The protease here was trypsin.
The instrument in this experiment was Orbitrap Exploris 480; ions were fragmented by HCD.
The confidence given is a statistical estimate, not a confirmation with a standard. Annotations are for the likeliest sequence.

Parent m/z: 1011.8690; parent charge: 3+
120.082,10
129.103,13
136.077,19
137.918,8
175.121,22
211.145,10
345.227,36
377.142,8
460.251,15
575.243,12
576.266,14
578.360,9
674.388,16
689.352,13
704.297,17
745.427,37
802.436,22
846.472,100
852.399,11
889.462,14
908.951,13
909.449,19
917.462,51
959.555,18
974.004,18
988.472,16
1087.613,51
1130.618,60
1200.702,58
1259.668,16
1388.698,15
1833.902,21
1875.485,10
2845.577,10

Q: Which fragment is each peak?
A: 175.121 = y1 +R, 345.227 = y3 +GI, 460.251 = y4 +D, 674.388 = y6 +TI, 745.427 = y7 +A, 846.472 = y8 +T, 959.555 = y9 +I, 1130.618 = y11 +GN, 1259.668 = y12 +E, 1388.698 = y13 +E, 1833.902 = y17, 917.462 = y17(2+), 974.004 = y18(2+) +I, 576.266 = b5, 689.352 = b6 +L, 802.436 = b7 +L, 889.462 = b8 +S, 1087.613 = b10 +VV, 1200.702 = b11 +I, 908.951 = y17-NH3(2+), 211.145 = internal IP, 704.297 = internal PAYNEE, 136.077 = imm. Y, 909.449 = y17-NH3(2+) 13C

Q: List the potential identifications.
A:
  MKNAMLLSVVIPAYNEEGNITATIDGIR - very high, 99%

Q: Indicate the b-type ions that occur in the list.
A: b5, b6, b7, b8, b10 and b11.

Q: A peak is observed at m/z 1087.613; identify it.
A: m/z: 1087.613 | Ion: b10 | Description: the first 10 residues (MKNAMLLSVV), charge 1+

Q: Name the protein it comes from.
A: Cell wall biosynthesis glycosyltransferase (C3Y92_18885, A0A4P6HPG5, Solidesulfovibrio carbinolicus), residues 1 to 28.